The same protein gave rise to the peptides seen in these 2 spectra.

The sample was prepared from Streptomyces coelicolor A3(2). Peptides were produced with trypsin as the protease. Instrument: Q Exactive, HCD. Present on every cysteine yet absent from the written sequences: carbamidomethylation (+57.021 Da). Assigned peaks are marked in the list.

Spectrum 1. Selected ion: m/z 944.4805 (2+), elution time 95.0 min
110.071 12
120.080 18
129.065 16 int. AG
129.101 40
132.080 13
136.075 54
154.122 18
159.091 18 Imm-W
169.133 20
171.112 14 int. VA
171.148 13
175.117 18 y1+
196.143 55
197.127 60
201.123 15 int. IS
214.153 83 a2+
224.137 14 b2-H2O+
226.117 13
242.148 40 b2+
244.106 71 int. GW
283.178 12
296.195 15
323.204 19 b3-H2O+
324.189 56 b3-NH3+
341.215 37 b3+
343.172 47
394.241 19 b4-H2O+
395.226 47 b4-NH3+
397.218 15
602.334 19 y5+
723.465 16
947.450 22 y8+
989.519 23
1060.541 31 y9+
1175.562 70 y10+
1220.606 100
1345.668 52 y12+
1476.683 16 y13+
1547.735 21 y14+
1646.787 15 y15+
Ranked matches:
  QLVAMGIDISEEAGWLR	99%

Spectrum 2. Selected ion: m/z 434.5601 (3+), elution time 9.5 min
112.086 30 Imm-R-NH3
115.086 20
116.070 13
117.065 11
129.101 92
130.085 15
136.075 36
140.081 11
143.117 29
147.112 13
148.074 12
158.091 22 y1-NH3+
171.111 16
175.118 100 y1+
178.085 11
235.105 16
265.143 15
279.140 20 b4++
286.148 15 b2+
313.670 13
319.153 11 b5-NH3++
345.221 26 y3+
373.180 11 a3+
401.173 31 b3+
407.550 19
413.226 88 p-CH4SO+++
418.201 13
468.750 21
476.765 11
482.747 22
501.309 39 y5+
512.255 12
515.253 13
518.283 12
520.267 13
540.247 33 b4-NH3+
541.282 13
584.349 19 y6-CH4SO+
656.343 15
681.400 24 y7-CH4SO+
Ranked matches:
  REDRPM[+15.9949]GVAVR	99%

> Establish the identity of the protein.
Electron transfer oxidoreductase (SCO4559, Q9XAQ1).

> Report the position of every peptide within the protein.
QLVAMGIDISEEAGWLR (63-79), REDRPMGVAVR (187-197).

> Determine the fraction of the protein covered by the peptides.
28 of the 430 residues, or 7%.